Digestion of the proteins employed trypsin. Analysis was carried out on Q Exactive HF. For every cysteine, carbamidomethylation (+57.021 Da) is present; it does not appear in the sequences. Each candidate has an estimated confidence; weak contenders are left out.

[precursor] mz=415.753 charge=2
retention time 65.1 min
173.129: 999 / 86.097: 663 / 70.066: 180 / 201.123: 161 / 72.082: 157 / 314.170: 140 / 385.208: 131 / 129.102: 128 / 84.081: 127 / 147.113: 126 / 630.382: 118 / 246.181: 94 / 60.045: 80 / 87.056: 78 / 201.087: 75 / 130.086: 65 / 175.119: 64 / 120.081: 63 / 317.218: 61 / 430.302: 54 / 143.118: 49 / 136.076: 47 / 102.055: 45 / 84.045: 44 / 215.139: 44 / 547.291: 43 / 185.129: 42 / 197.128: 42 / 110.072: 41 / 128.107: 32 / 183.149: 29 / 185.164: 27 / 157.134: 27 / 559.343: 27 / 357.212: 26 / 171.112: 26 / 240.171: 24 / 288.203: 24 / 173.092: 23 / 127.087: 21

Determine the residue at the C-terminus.
K (lysine).

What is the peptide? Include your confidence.
1. SLAEIAVK (prob. 0.99)

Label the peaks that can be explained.
60.045 [a1], 72.082 [immonium V], 84.045 [immonium E-H2O], 84.081 [immonium K-NH3], 86.097 [immonium L/I], 102.055 [immonium E], 129.102 [y1-H2O], 130.086 [y1-NH3], 143.118 [int. AV-CO], 147.113 [y1], 157.134 [int. LA-CO], 171.112 [int. AV], 173.092 [int. AE-CO], 173.129 [a2], 185.129 [int. LA], 201.087 [int. AE], 201.123 [b2], 246.181 [y2], 314.170 [int. LAE], 317.218 [y3], 385.208 [int. AEIA], 430.302 [y4], 559.343 [y5], 630.382 [y6]

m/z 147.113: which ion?
mz=147.113; ion=y1; description=the last residue (K), charge 1+